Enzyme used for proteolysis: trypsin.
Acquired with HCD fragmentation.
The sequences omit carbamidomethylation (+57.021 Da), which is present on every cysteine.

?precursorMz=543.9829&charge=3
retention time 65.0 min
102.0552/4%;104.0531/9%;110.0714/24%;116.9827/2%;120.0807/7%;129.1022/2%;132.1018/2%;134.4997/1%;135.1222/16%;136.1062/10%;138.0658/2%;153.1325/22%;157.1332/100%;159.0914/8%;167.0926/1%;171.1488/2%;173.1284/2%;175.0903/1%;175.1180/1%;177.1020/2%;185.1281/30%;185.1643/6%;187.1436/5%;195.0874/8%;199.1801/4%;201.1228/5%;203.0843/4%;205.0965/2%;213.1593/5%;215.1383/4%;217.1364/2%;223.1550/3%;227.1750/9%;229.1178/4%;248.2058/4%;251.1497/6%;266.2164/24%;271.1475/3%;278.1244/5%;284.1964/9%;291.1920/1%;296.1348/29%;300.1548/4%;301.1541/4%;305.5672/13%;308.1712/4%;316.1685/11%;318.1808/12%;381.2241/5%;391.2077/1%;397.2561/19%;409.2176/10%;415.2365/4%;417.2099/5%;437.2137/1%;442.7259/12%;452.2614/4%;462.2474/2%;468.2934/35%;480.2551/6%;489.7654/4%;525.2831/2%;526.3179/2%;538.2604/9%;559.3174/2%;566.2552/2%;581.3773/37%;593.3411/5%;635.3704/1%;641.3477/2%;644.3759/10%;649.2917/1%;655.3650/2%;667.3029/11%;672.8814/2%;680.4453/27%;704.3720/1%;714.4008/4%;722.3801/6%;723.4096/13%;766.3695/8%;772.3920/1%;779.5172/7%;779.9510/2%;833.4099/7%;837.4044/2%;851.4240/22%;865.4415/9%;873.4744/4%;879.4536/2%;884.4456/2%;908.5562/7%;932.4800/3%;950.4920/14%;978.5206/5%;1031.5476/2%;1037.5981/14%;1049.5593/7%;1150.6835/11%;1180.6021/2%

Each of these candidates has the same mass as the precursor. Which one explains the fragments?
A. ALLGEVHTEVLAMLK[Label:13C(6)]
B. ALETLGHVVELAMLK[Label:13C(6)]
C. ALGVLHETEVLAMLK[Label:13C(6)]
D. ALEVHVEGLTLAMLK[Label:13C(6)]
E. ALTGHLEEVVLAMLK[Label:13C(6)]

ALTGHLEEVVLAMLK[Label:13C(6)], choice E. Matches among the b and y ions: 13 for A, 13 for B, 13 for C, 11 for D and 23 for E.

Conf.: 99%
Annotated peaks: 102.06 (immonium E), 104.05 (immonium M), 110.07 (immonium H), 135.12 (y1-H2O), 136.11 (y1-NH3), 153.13 (y1), 157.13 (a2), 167.09 (internal-GH-CO), 175.09 (internal-AM-CO), 185.13 (b2), 185.16 (internal-VL-CO), 187.14 (internal-LT-CO), 195.09 (internal-GH), 201.12 (internal-EV-CO), 203.08 (internal-AM), 213.16 (internal-VL), 215.14 (internal-LT), 223.16 (internal-HL-CO), 229.12 (internal-EV), 248.21 (y2-H2O), 251.15 (internal-HL), 266.22 (y2), 278.12 (internal-TGH-H2O), 284.20 (internal-VLA), 291.19 (y5(2+)), 296.13 (internal-TGH), 308.17 (internal-GHL), 316.17 (internal-LAM), 397.26 (y3), 409.22 (internal-LTGH), 415.24 (internal-VLAM), 417.21 (b8-H2O(2+)), 437.21 (internal-GHLE), 452.26 (a5), 462.25 (b5-H2O), 468.29 (y4), 480.26 (b5), 525.28 (b10(2+)), 581.38 (y5), 593.34 (b6), 635.37 (y11-H2O(2+)), 644.38 (y11(2+)), 672.88 (y12(2+)), 680.45 (y6), 704.37 (b7-H2O), 714.40 (y13-H2O(2+)), 722.38 (b7), 723.41 (y13(2+)), 779.52 (y7), 779.95 (y14(2+)), 833.41 (b8-H2O), 851.42 (b8), 908.56 (y8), 932.48 (b9-H2O), 950.49 (b9), 1031.55 (b10-H2O), 1037.60 (y9), 1049.56 (b10), 1150.68 (y10)